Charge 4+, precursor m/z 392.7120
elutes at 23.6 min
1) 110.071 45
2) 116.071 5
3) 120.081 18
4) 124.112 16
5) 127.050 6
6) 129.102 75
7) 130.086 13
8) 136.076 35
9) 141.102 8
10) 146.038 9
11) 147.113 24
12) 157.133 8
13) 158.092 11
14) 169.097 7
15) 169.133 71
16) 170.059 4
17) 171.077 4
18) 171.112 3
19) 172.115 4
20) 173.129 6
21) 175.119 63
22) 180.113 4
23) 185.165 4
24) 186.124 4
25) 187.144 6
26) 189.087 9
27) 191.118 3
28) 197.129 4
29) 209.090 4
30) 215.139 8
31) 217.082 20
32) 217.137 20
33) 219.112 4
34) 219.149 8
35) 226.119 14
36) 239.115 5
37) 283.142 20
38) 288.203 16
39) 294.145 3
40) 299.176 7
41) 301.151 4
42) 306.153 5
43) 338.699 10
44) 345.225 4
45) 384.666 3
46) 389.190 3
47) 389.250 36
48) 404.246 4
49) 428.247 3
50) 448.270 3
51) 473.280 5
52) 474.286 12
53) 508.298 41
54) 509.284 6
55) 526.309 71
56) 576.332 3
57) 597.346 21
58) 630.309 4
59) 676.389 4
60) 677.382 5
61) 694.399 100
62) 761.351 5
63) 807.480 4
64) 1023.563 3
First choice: IMGDKSELPAHTIR
ID confidence: high
Mods: none
Molecular formula: C67H114N20O21S
Monoisotopic mass: 1566.8188 Da
Mass error: +0.1 ppm
Annotation:
110.071 → Imm-H
141.102 → int. PA-CO
158.092 → y1-NH3
169.097 → int. PA
175.119 → y1
186.124 → y3-H2O²⁺
187.144 → int. TI-CO
189.087 → int. SE-CO
197.129 → int. TI-H2O
215.139 → int. TI
217.082 → int. SE
217.137 → a2
239.115 → int. HT
288.203 → y2
299.176 → y5²⁺
301.151 → int. GDK
306.153 → int. PAH
338.699 → y6-H2O²⁺
389.250 → y3
404.246 → y7²⁺
508.298 → y4-H2O
509.284 → y4-NH3
526.309 → y4
576.332 → y10²⁺
597.346 → y5
676.389 → y6-H2O
677.382 → y6-NH3
694.399 → y6
761.351 → b7
807.480 → y7
1023.563 → y9

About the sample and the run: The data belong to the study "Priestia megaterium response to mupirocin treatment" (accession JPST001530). The sample was sourced from Priestia megaterium NBRC 15308 = ATCC 14581. The sample: strain: NBRC 15308 (ATCC 14581). Digested with trypsin. What were the spectra measured on? Q Exactive.